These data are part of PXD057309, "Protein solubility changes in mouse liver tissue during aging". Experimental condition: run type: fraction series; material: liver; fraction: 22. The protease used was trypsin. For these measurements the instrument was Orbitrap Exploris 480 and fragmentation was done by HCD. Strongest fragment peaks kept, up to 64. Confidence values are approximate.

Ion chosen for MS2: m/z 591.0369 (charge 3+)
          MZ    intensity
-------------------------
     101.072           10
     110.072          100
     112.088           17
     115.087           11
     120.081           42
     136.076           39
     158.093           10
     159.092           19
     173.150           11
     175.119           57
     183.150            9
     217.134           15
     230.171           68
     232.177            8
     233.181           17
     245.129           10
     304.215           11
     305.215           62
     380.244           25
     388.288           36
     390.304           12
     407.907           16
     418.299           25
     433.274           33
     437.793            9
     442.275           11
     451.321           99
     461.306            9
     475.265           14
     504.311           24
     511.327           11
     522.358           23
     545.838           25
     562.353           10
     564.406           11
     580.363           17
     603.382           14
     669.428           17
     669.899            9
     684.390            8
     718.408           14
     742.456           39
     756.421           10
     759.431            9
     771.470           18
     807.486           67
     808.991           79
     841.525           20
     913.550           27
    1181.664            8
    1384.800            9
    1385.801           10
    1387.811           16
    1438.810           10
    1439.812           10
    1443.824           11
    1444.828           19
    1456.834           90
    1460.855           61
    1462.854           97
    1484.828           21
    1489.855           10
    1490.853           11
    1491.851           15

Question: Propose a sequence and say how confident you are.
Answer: (+304.21)-QAVRVPFFAK(+304.21)
Confidence: 99%

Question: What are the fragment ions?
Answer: y(1) (451.321), intact tag (305.215), F immonium (120.081), b(4)-NH3 (742.456), b(1) (433.274), y(5) (913.550), b(4)^2+ (380.244), b(2) (504.311), y(2) (522.358), b(5)-NH3 (841.525), R-NH3 immonium (112.088), y(3) (669.428), b(3) (603.382), Q immonium (101.072)

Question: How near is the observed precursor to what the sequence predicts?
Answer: The m/z calculates to 591.0340, so the error is +4.9 ppm.

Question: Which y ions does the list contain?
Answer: y1, y2, y3 and y5.

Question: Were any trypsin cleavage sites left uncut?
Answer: 1, C-terminal to R4.

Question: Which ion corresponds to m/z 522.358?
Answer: The ion observed at m/z 522.358 is y(2). It represents the last 2 residues (AK), charge 1+.